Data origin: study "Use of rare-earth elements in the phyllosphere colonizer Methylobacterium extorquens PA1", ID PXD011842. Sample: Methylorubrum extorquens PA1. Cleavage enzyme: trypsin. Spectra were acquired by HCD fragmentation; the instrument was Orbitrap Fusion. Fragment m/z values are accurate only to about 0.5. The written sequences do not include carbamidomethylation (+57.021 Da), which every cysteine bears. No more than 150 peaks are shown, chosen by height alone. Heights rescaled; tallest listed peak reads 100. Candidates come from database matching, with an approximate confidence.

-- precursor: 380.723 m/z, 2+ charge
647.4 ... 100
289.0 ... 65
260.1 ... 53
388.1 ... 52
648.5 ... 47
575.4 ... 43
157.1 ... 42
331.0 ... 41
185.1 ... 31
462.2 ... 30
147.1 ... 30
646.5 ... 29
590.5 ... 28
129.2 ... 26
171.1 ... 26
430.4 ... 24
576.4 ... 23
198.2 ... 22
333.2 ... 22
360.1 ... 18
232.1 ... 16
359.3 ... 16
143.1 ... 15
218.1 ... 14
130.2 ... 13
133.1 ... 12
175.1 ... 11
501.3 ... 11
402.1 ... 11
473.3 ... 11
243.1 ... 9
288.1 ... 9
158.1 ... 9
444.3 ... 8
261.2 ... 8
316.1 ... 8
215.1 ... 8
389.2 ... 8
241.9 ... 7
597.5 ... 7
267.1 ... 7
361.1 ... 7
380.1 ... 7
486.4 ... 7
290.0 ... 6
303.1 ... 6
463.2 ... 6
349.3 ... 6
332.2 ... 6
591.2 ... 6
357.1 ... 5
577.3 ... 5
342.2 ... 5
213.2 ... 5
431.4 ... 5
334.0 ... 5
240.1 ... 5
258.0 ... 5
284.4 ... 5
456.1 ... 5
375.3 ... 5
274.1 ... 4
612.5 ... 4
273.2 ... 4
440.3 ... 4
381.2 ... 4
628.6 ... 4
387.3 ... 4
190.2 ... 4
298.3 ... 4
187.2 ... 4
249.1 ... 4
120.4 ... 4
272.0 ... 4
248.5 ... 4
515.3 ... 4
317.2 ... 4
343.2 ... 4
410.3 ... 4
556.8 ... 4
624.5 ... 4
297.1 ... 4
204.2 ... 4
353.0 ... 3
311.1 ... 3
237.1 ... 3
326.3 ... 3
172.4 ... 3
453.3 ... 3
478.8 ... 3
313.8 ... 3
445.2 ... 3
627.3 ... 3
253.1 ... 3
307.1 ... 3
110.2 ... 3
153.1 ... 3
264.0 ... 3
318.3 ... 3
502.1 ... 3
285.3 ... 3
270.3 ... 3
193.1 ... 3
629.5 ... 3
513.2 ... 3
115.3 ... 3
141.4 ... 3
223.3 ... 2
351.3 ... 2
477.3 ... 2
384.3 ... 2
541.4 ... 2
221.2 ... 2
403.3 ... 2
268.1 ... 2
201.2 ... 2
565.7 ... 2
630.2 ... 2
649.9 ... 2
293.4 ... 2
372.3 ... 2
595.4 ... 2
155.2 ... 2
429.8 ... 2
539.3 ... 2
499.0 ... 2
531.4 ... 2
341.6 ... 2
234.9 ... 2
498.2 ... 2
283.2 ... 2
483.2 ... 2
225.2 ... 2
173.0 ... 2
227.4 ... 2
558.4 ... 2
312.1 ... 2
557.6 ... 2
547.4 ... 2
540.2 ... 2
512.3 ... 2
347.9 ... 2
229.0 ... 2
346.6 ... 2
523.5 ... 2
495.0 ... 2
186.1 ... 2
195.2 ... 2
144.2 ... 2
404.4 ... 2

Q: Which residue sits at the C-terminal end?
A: Lysine, symbol K.

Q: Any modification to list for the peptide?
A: No, nothing to report.

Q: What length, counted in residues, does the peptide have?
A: A total of 7 residues.

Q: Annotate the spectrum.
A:
y1: 147.1
y2: 260.1
y3: 359.3
y4: 430.4
y5: 590.5
y6: 647.4
b2: 171.1
b3: 331.0
b4: 402.1
b5: 501.3
y1-18: 129.2
y2-17: 243.1
b2-18: 153.1
a2: 143.1
b4 13C: 403.3
y4 13C: 431.4
b5 13C: 502.1
y6 13C: 648.5

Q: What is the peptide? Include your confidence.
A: {"IGCAVIK": 0.99}

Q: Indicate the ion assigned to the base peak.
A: That peak, m/z 647.4, is y6: the last 6 residues (GCAVIK), charge 1+.

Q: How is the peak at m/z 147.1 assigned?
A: The annotation at m/z 147.1 is y1, which stands for the last residue (K), charge 1+.

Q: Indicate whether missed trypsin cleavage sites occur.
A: None present.

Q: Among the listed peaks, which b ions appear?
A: b2, b3, b4 and b5.